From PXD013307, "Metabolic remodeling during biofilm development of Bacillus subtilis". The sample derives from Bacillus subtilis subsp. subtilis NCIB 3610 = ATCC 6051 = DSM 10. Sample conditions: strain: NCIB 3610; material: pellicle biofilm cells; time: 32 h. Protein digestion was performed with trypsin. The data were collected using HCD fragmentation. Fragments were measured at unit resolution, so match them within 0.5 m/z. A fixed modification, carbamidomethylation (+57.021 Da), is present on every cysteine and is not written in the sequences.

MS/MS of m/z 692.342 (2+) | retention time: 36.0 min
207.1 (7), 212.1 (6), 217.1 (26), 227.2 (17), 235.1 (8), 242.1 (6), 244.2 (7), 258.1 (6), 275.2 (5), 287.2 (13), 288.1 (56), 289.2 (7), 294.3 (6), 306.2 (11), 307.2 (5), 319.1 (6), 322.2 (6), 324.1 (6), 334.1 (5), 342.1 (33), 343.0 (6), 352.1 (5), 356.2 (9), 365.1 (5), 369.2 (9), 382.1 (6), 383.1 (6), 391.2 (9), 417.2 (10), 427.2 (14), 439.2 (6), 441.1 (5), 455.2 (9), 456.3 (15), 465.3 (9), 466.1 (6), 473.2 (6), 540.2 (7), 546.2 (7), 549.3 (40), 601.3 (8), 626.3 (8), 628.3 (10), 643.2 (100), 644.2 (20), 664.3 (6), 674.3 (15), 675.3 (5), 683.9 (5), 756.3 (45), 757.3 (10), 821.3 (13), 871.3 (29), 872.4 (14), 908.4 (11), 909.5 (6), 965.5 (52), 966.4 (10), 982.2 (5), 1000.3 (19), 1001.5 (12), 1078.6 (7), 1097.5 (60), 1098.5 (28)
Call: TANPEDIPEELR
P(correct): 0.99
Modifications: none; Calculated mass: 1382.6678 Da; Share of listed intensity explained: 56%; Cleavages seen: 8 of 11; From protein: Uncharacterized protein YozI (yozI, O31838); Residues: 78-89; Species: Bacillus subtilis; Stretches of unproven order: T1-N3, L11-R12
Peak annotations: y2 288.1; y3 417.2; y4 546.2; y5 643.2; y6 756.3; y7 871.3; y8 1000.3; y9 1097.5; y9(2+) 549.3; b3 287.2; b6 628.3; y5-NH3 626.3; y7-H2O(2+) 427.2; b8-NH3 821.3; a4 356.2; y5 isotope 644.2; y6 isotope 757.3; y7 isotope 872.4; y8 isotope 1001.5; y9 isotope 1098.5